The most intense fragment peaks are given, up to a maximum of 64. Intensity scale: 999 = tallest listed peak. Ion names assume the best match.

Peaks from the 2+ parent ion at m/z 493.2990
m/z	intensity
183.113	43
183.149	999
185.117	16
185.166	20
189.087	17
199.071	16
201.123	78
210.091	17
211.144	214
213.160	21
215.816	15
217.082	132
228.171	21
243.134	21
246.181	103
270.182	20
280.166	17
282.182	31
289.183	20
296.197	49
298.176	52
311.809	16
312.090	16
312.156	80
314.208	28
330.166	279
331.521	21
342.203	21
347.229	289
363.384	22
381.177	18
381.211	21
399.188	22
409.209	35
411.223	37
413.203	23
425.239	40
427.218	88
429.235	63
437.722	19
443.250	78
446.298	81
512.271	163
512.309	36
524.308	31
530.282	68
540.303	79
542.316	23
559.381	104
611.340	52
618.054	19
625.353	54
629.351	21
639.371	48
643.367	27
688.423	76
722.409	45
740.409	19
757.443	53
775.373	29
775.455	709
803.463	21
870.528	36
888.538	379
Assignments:
183.15	a2
775.46	y7
888.54	y8
347.23	y3
330.17	int. LSE
211.14	b2
217.08	int. SE
559.38	y5
246.18	y2
427.22	b4
446.30	y4
312.16	int. LSE-H2O
540.30	b5
443.25	int. LSEL
201.12	int. LS
688.42	y6
429.24	int. SELV
757.44	y7-H2O
298.18	b3
296.20	int. LVT-H2O
639.37	b6
722.41	b7-H2O
183.11	int. LS-H2O
512.31	a5
870.53	y8-H2O
409.21	b4-H2O
314.21	int. LVT
342.20	int. ELV
228.17	y2-H2O
243.13	int. EL
213.16	int. LV
185.17	int. LV-CO
270.18	a3
189.09	int. SE-CO
280.17	b3-H2O
199.07	int. SE-H2O
Match: PLSELVTVK
Match probability: 99%
Modified residues: none
Share of listed intensity explained: 83%
Bonds covered: 7 of 8
Protein: AcrB/AcrD/AcrF family protein (CT2047, Q8KAV4)
Location: 820-828
Taxon: Chlorobaculum tepidum
Peptide ends: one end was not made by the enzyme
Order taken from the database: V8-K9

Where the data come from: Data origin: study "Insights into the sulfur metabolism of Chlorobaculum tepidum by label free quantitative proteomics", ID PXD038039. Species: Chlorobaculum tepidum TLS. Sample details: material: whole cell lysate; time: 40 hours post incubation. Digestion was done with trypsin. The experiment used HCD for fragmentation.